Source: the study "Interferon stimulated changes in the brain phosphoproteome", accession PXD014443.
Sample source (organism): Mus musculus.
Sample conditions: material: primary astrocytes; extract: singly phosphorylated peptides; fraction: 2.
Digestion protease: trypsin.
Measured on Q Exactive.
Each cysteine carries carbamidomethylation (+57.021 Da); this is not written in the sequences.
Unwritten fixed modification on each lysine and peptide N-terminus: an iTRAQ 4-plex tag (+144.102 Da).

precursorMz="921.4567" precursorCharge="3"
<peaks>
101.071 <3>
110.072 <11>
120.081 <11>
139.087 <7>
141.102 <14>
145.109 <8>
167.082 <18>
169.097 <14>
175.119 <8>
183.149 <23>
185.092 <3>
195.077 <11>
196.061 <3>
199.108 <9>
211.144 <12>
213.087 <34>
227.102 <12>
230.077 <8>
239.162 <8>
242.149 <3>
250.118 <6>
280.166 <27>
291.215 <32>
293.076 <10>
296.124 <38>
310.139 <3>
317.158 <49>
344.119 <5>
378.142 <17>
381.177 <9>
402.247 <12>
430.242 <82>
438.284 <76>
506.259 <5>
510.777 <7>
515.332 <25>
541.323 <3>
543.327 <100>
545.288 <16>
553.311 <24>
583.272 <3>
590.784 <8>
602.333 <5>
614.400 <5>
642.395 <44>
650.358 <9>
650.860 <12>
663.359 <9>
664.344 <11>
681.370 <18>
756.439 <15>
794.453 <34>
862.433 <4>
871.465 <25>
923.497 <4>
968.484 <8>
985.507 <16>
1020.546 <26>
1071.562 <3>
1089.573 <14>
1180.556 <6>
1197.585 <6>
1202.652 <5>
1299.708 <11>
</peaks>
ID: GDLLVNDNPDPAPLS(ph)PELQDFK (0.99)
Chemical formula: C114[13C]6H189N28[15N]2O42P | Calculated monoisotopic mass: 2761.3455 Da | Precursor error: +1.0 ppm | Share of listed intensity explained: 84% | Bonds covered: 15 of 21 | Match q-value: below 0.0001 | Taxon: Mus musculus | Measured neutral mass: 2761.348 Da | Order not fixed by the main ion series: G1-D2, P9-D10, P11-S15
Explained peaks:
291.215,y1+
438.284,y2+
553.311,y3+
681.370,y4+
794.453,y5+
923.497,y6+
1020.546,y7+
510.777,y7++
317.158,b2+
430.242,b3+
543.327,b4+
642.395,b5+
756.439,b6+
871.465,b7+
985.507,b8+
1197.585,b10+
663.359,y4-H2O+
664.344,y4-NH3+
1089.573,y8-H3PO4+
545.288,y8-H3PO4++
1202.652,y9-H3PO4+
1299.708,y10-H3PO4+
650.358,y10-H3PO4++
968.484,b8-NH3+
1180.556,b10-NH3+
402.247,a3+
515.332,a4+
614.400,a5+
141.102,int PA-CO
169.097,int PA
183.149,int PL-CO
185.092,int PD-CO
199.108,int PE-CO
211.144,int PL
213.087,int PD
227.102,int PE
230.077,int ND
242.149,int LQ
310.139,int PDP
344.119,int NDN
378.142,int PLS(ph)
381.177,int PDPA
583.272,int PELQD
101.071,imm. Q
120.081,imm. F
145.109,intact tag
650.860,y10-H3PO4++ isotope